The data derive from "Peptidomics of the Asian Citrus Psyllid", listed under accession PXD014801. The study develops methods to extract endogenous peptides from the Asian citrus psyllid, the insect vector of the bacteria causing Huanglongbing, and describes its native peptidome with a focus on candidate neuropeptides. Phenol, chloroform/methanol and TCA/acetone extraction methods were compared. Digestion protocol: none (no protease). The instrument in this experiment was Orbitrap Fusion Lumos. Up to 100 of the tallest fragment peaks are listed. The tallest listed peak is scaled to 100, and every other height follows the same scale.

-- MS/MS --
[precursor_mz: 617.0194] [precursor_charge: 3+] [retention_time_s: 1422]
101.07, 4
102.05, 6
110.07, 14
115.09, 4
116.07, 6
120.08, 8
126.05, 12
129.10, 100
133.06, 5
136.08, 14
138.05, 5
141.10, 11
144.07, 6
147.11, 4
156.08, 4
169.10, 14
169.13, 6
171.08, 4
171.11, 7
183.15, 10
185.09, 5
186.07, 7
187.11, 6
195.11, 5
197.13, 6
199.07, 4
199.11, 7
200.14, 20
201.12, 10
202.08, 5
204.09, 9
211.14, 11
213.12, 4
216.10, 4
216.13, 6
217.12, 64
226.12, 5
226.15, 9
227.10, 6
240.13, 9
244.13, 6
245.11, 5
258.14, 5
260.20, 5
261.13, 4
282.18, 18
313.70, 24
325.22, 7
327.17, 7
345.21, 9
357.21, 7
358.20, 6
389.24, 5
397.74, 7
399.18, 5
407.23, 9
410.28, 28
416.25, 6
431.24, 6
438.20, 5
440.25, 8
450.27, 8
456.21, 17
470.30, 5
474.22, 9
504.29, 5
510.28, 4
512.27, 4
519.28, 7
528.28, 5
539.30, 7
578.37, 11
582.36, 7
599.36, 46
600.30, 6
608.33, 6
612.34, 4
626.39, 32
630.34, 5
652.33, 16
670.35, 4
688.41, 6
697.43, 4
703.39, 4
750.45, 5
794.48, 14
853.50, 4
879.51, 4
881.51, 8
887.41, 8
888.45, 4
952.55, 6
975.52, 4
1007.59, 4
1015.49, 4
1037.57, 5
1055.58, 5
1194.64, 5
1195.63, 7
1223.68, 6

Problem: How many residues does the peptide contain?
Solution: 18 amino acid residues.

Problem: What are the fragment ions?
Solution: 217.12 -> y2 | 345.21 -> y3 | 416.25 -> y4 | 626.39 -> y6 | 313.70 -> y6++ | 697.43 -> y7 | 794.48 -> y8 | 397.74 -> y8++ | 881.51 -> y9 | 952.55 -> y10 | 688.41 -> y14++ | 474.22 -> b4 | 670.35 -> b6 | 1055.58 -> b10 | 528.28 -> b10++ | 1223.68 -> b12 | 612.34 -> b12++ | 199.11 -> y2-H2O | 199.07 -> b2-H2O | 327.17 -> b3-H2O | 456.21 -> b4-H2O | 652.33 -> b6-H2O | 879.51 -> b8-H2O | 440.25 -> b8-H2O++ | 1037.57 -> b10-H2O | 519.28 -> b10-H2O++ | 102.05 -> a1 | 240.13 -> int VAS-H2O | 258.14 -> int VAS | 282.18 -> int APL | 325.22 -> int PVK | 410.28 -> int PLAK | 450.27 -> int PAPLA | 578.37 -> int PAPLAK | 582.36 -> int PVKVAS

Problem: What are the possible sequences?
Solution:
1) ESKEPVKVASPAPLAKPT (confidence 0.99)

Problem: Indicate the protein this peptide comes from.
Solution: Chemosensory protein 7 (CSP7, A0A7T3UZC3), residues 149 to 166 (not unique: other genes encoding it, 1).